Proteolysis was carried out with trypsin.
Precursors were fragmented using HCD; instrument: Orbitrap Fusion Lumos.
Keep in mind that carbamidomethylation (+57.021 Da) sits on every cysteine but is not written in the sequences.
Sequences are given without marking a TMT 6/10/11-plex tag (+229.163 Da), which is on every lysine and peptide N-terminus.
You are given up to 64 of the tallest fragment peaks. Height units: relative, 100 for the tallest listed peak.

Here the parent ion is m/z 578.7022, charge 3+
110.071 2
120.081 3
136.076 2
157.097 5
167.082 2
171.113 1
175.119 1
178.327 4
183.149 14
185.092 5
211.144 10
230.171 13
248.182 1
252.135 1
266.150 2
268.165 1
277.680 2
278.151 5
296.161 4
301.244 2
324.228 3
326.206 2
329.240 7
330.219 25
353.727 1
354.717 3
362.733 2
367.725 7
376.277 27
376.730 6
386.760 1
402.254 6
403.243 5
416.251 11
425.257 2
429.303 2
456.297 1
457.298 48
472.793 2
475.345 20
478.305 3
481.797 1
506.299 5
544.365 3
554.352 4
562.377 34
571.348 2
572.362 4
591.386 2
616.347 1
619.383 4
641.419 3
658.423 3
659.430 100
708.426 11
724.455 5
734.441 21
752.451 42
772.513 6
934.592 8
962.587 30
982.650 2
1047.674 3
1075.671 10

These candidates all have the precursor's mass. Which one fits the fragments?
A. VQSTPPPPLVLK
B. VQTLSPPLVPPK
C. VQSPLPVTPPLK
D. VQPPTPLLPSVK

D fits best. Ion matches (b and y): 3 for A, 3 for B, 3 for C and 14 for D.

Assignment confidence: 0.99
Assigned peaks: 659.43 y4; 457.30 b2; 752.45 b5; 562.38 y3; 962.59 b7; 376.28 y1; 330.22 y4^2+; 734.44 b5-H2O; 475.35 y2; 183.15 int. PL-CO; 230.17 cleaved tag; 1075.67 b8; 211.14 int. PL; 934.59 a7; 329.24 b1; 772.51 y5; 506.30 int. PPTPL; 185.09 int. PS; 157.10 int. PS-CO; 278.15 int. PPT-H2O; 724.46 a5; 554.35 b3; 619.38 int. PPTPLL; 296.16 int. PPT; 1047.67 a8; 641.42 y4-H2O; 324.23 int. PLL; 544.37 y3-H2O; 301.24 a1; 167.08 int. PS-H2O; 429.30 a2; 982.65 y7; 386.76 y5^2+